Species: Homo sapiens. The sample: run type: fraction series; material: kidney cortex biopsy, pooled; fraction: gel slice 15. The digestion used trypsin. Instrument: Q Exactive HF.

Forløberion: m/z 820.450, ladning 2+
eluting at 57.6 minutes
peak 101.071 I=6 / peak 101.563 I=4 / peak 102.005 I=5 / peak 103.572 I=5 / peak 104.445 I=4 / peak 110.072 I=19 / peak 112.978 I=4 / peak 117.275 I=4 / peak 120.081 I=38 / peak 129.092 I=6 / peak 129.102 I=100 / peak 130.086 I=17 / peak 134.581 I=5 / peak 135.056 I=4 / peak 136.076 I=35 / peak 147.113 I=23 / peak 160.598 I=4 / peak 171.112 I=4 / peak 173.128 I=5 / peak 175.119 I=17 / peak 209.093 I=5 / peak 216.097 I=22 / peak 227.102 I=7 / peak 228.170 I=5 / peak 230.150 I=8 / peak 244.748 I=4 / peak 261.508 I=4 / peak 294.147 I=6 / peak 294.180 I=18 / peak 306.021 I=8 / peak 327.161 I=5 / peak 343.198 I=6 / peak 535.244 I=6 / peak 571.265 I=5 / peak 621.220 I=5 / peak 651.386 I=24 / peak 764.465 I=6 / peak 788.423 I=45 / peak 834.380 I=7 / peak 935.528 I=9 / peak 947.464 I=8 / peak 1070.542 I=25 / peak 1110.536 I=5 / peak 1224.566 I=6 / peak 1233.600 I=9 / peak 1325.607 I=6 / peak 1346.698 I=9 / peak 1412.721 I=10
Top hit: VKDTFNGNLPFLFK (confidence 99%)
Mods: none; Explained intensity: 45%; Cleavages seen: 7 of 13; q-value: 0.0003; From protein: Mannose-6-phosphate isomerase (MPI, P34949); Organism: Homo sapiens; Precursor neutral mass: 1638.885 Da; Residues whose order the peaks leave open: V1-K2, T4-N6, G7-N8, P10-L12
Peak labels:
y1+	147.113
y2+	294.180
y5+	651.386
y6+	764.465
y8+	935.528
y12+	1412.721
b2+	228.170
b3+	343.198
b12+	1346.698
y1-H2O+	129.102
y1-NH3+	130.086
imm F	120.081